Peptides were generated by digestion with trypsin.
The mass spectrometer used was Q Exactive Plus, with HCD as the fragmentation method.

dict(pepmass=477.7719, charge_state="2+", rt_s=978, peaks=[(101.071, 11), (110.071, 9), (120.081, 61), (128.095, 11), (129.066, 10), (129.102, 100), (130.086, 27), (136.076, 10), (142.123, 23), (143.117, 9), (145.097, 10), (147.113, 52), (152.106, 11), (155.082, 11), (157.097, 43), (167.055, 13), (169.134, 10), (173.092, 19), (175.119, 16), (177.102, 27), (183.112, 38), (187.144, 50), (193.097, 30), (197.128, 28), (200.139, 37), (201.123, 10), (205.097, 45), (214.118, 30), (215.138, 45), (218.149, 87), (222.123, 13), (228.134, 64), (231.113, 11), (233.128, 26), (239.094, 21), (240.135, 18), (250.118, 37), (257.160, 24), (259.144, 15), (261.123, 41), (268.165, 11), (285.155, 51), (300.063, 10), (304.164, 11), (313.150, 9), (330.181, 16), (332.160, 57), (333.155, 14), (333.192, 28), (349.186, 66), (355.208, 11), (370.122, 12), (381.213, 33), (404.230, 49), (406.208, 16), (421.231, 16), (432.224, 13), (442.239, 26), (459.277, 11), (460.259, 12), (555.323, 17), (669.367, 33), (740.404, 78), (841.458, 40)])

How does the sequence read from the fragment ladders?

Precursor neutral mass is 953.529 Da (m/z 477.7719, charge state 2+).

y-ion ladder, read starting at the C-terminus, from H2O plus a proton (19.018):
y1 147.113: +128.095 = K
y2 218.149: +71.036 = A
y3 355.208: +137.059 = H
y4 442.239: +87.031 = S
y5 555.323: +113.084 = L/I
y6 669.367: +114.044 = N
y7 740.404: +71.037 = A
y8 841.458: +101.054 = T
Spacing between the final y ion and MH+: 113.08 = L/I

Calculated mass 953.529 Da; matched peptide LTANISHAK. The steps do not tell L from I, so the letters chosen there are not shown by the ladders.

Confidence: very high
Annotation: 110.071 = imm H; 129.102 = y1-H2O; 130.086 = y1-NH3; 147.113 = y1; 187.144 = a2; 197.128 = b2-H2O; 200.139 = y2-H2O; 201.123 = y2-NH3; 215.138 = b2; 218.149 = y2; 268.165 = b3-H2O; 355.208 = y3; 421.231 = y8^2; 442.239 = y4; 555.323 = y5; 669.367 = y6; 740.404 = y7; 841.458 = y8